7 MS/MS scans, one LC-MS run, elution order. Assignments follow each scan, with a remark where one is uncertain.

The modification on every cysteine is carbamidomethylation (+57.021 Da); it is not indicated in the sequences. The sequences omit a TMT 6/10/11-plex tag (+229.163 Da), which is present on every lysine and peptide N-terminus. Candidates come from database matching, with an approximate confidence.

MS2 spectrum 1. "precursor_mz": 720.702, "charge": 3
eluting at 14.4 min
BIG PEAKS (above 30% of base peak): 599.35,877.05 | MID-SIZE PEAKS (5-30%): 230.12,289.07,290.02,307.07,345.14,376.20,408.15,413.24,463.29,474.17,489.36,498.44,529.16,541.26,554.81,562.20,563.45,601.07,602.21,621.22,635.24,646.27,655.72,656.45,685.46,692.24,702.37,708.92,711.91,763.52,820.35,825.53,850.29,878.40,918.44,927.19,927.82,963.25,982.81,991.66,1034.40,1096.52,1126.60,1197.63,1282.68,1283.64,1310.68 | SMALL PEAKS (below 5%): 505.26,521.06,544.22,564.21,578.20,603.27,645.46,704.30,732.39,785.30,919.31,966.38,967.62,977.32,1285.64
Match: GAGNPQASTLALQSNITQC
Est. probability: 90%
Other possibilities: none close
Cleavages seen: 9 of 18 | From protein: Treacle protein (TCOF1, Q13428) | Observed mass: 2159.084 Da
Ion assignments: 289.07 = y2-H2O; 290.02 = y2-NH3; 307.07 = y2; 408.15 = y3; 529.16 = b4; 554.81 = b10-H2O 2+; 599.35 = b11 2+; 635.24 = y5; 655.72 = b12 2+; 704.30 = y6-H2O; 763.52 = b14 2+; 825.53 = b7; 850.29 = y7; 877.05 = b16 2+; 918.44 = b17-H2O 2+; 927.82 = b17 2+; 991.66 = b18 2+; 1034.40 = y9; 1126.60 = b10; 1197.63 = b11; 1310.68 = b12

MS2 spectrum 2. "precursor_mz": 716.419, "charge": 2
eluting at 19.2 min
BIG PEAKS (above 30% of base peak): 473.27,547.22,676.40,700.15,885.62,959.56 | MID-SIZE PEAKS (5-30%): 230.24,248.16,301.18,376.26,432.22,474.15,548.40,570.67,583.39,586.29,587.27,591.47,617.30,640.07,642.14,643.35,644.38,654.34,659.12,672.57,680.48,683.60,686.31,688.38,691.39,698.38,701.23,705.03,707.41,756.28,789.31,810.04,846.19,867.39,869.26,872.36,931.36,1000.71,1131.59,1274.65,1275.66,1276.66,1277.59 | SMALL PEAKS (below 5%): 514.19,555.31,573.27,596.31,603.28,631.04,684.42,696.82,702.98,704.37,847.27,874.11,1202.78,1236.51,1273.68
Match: AMDEIGLPK
Est. probability: 99%
Other possibilities: none close
Cleavages seen: 8 of 8 | From protein: Ras GTPase-activating-like protein IQGAP1 (IQGAP1, P46940) | Observed mass: 1430.823 Da
Ion assignments: 301.18 = b1; 376.26 = y1; 432.22 = b2; 473.27 = y2; 474.15 = y2 iso1; 547.22 = b3; 548.40 = b3 iso1; 586.29 = y3; 643.35 = y4; 644.38 = y4 iso1; 676.40 = b4; 707.41 = parent-H2O 2+; 756.28 = y5; 789.31 = b5; 846.19 = b6; 847.27 = b6 iso1; 867.39 = y6-H2O; 885.62 = y6; 959.56 = b7; 1000.71 = y7; 1131.59 = y8

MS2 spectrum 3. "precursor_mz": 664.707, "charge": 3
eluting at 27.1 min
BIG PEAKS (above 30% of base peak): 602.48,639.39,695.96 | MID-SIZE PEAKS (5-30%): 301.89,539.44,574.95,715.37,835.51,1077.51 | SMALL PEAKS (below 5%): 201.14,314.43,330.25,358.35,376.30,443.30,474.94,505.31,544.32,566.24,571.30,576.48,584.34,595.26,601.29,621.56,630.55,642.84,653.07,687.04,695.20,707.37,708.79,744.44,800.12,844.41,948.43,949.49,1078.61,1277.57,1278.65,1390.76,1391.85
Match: NLSYQLEAELPEK
Est. probability: 99%
Other possibilities: none close
Cleavages seen: 10 of 12 | From protein: Plakophilin-2 (PKP2, Q99959) | Observed mass: 1991.099 Da
Ion assignments: 301.89 = y3 2+; 376.30 = y1; 474.94 = b6 2+; 505.31 = y2; 539.44 = b7 2+; 544.32 = b3; 574.95 = b8 2+; 602.48 = y3; 630.55 = b9-H2O 2+; 639.39 = b9 2+; 695.96 = b10 2+; 707.37 = b4; 715.37 = y4; 744.44 = b11 2+; 835.51 = b5; 844.41 = y5; 948.43 = b6; 949.49 = b6 iso1; 1077.51 = b7; 1078.61 = b7 iso1; 1277.57 = b9; 1278.65 = b9 iso1; 1390.76 = b10; 1391.85 = b10 iso1

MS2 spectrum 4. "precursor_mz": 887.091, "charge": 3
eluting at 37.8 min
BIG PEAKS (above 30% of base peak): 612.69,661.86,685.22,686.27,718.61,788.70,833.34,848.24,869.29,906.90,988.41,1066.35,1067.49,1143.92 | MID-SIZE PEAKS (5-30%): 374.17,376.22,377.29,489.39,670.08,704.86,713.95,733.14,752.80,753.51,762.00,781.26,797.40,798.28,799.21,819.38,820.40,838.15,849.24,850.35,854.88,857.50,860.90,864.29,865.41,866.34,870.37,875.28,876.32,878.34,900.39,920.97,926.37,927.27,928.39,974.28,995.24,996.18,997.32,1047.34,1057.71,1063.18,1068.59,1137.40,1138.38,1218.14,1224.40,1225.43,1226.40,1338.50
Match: HGEEVTPEDVLSAAM(+15.99)YPDVFAH
Est. probability: 90%
Other possibilities: none close
Cleavages seen: 9 of 21 | From protein: Pyruvate carboxylase, mitochondrial (PC, P11498) | Observed mass: 2658.251 Da
Ion assignments: 374.17 = y3; 612.69 = y11 2+; 661.86 = b10 2+; 685.22 = y6; 686.27 = y6 iso1; 718.61 = b11 2+ or y13 2+; 752.80 = b12-H2O 2+; 762.00 = b12 2+; 781.26 = b5; 797.40 = b13 2+; 833.34 = b14 2+; 848.24 = y7; 864.29 = b6-H2O; 906.90 = b15 2+; 988.41 = b16 2+; 995.24 = y8; 1066.35 = y9; 1067.49 = y9 iso1; 1137.40 = y10; 1143.92 = b19 2+; 1224.40 = y11

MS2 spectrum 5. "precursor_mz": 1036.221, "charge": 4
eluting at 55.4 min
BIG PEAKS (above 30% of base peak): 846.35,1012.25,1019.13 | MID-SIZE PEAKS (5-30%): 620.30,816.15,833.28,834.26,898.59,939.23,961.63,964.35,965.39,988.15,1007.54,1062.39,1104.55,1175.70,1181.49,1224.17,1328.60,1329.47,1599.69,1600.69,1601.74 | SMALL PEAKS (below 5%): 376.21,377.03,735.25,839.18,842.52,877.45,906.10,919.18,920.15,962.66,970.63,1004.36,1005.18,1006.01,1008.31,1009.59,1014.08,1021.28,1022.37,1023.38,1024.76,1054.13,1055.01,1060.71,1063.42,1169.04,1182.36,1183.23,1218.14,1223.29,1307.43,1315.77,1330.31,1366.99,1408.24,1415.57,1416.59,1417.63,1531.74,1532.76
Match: IFDEVMGCFSDS(+79.97)PPQSPTFPEAGHTSLYDEDK
Est. probability: 50%
Other possibilities: IFDEVMGCFSDSPPQS(+79.97)PTFPEAGHTSLYDEDK (confidence 20%); something else (confidence 30%)
Observed mass: 4140.855 Da
Ion assignments (best match): 376.21 = y1; 620.30 = y3; 735.25 = y4; 816.15 = y20 3+; 833.28 = b5; 834.26 = b5 iso1; 846.35 = y13 2+; 964.35 = b6; 965.39 = b6 iso1; 1062.39 = y17 2+; 1223.29 = y20 2+; 1328.60 = b9; 1415.57 = b10; 1599.69 = b12-H3PO4; 1600.69 = b12-H3PO4 iso1

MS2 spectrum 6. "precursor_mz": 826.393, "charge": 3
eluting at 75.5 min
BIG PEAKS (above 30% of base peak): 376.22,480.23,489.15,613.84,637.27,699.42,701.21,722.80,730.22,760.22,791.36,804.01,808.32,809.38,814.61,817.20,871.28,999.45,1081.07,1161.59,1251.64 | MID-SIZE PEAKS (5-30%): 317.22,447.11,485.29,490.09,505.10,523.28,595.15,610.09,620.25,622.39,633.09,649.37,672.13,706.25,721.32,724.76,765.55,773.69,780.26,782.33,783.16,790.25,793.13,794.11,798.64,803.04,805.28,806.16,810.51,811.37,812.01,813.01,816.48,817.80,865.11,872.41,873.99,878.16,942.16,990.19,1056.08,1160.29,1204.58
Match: SPAPSSDFADAITELEDAFSR, carrying a sodium ion in place of a proton (+21.982 Da) at an undetermined site
Est. probability: 40%
Other possibilities: something else (confidence 60%)
Observed mass: 2476.157 Da
Ion assignments: 317.22 = b1; 480.23 = y4; 485.29 = b3; 595.15 = y5; 637.27 = y11 2+; 706.25 = y6-H2O; 730.22 = y13 2+; 804.01 = y14 2+; 812.01 = b14-H2O 2+; 871.28 = b7; 872.41 = b7 iso1; 942.16 = b16 2+; 999.45 = b17 2+; 1081.07 = y20 2+; 1204.58 = b10

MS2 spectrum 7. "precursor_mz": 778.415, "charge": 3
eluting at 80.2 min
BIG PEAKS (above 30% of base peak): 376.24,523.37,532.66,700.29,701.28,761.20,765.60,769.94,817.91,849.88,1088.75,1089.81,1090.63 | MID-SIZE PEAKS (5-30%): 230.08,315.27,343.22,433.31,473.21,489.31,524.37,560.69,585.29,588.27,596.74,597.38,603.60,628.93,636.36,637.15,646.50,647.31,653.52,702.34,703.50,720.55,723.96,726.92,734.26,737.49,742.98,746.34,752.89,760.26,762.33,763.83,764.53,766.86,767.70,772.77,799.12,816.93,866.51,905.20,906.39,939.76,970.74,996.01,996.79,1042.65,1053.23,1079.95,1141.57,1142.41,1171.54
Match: none found
Observed mass: 2332.223 Da

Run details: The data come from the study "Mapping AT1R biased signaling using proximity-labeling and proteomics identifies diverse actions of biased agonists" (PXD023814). The sample was taken from Homo sapiens. Recorded for this sample: material: cells (streptavidin-enriched proximity-labeled proteins); genotype: doxycycline-inducible AT1R-APEX overexpression; extract: biotin-streptavidin enrichment; method: TMT multiplexed labeling, Orbitrap. Digestion protease: trypsin. Fragmented using CID. MS2 resolution: low (0.5 m/z tolerance).